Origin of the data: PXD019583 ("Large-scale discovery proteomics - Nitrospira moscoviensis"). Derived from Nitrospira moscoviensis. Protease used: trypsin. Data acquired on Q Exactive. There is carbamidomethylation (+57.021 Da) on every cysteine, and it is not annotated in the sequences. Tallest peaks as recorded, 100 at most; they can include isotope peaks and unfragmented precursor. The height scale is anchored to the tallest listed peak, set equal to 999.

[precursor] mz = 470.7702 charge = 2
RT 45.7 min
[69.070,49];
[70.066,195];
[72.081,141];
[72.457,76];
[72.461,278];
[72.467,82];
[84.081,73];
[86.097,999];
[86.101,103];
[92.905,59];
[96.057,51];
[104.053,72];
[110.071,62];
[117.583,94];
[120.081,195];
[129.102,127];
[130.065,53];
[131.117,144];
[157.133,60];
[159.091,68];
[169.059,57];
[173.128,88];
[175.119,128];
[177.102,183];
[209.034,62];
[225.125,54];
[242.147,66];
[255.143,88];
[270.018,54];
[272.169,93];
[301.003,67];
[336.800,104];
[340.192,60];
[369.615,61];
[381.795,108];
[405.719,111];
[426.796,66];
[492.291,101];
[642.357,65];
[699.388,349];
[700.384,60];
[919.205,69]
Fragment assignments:
m/z 86.10: immonium L/I
m/z 699.39: y6
m/z 70.07: immonium P
m/z 175.12: y1
m/z 405.72: y7-NH3^2
m/z 272.17: y2
m/z 255.14: y2-NH3
m/z 159.09: immonium W
m/z 242.15: b2
m/z 225.13: b2-NH3
Proposed peptides: {"IQGAWLPR": "probable"}
Elemental formula: C44H69N13O10; Bond coverage: 3 of 7; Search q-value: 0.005; Measured neutral mass: 939.526 Da; Residues whose order the peaks leave open: I1-Q2, G3-L6